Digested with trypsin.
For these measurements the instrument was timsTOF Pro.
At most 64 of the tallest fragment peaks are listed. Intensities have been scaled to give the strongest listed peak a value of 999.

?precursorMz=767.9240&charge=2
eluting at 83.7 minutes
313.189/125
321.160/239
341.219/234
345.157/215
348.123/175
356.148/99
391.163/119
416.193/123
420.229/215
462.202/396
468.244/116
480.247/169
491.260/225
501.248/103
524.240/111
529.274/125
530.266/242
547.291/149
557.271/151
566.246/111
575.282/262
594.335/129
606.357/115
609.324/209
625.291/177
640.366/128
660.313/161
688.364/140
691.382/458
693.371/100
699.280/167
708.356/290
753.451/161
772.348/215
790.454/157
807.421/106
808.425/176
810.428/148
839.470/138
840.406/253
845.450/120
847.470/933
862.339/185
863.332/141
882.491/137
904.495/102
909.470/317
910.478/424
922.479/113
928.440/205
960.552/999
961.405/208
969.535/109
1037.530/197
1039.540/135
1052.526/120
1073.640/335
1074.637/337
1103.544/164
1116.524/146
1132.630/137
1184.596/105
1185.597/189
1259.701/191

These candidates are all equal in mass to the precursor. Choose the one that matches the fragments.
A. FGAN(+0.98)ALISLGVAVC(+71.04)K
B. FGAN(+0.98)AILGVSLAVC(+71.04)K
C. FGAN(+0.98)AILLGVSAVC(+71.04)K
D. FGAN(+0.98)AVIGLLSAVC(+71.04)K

B
How many b and y ions does each candidate match? 11 for A, 13 for B, 11 for C and 8 for D.

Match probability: 0.98
Matched peaks:
* 321.160 = y2
* 345.157 = int AVC(+71.04)
* 391.163 = b4
* 420.229 = y3
* 462.202 = b5
* 491.260 = y4
* 547.291 = a6
* 557.271 = b6-H2O
* 575.282 = b6
* 688.364 = b7
* 691.382 = y6
* 790.454 = y7
* 847.470 = y8
* 960.552 = y9
* 1073.640 = y10
* 1074.637 = y10 iso1
* 1259.701 = y12